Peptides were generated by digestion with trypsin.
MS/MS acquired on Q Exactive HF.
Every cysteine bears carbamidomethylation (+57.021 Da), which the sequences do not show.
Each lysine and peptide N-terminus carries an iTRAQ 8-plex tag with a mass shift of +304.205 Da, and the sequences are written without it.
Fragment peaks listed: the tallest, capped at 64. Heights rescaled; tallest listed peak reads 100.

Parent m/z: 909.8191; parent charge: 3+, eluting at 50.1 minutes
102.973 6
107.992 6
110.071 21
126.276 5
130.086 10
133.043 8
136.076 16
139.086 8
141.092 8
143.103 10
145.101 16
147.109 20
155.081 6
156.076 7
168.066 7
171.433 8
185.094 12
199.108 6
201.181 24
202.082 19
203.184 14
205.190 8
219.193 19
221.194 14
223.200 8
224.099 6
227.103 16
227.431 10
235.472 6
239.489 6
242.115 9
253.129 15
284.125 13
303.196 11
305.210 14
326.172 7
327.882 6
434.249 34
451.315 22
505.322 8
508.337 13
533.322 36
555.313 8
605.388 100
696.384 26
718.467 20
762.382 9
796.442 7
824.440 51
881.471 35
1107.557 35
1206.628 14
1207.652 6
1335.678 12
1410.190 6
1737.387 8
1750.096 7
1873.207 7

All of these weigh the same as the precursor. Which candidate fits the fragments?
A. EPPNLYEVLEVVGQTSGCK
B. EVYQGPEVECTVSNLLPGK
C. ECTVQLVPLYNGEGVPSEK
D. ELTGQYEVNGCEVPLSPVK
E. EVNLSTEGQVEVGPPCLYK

Answer: B, EVYQGPEVECTVSNLLPGK. Matched ions (b and y): 2 for A, 13 for B, 2 for C, 2 for D and 3 for E.

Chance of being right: 99%
What each peak is: y_3 at 605.388, b_4 at 824.440, b_2 at 533.322, b_5 at 881.471, b_7 at 1107.557, b_1 at 434.249, b_3 at 696.384, y_1 at 451.315, y_4 at 718.467, int(SN) at 202.082, imm. Y at 136.076, int(PE) at 227.103, b_8 at 1206.628, whole tag at 305.210, y_2 at 508.337, int(GPE) at 284.125, b_9 at 1335.678, y_3++ at 303.196, imm. C(cam) at 133.043, a_2 at 505.322, a_4 at 796.442, int(PE-CO) at 199.108, int(GP) at 155.081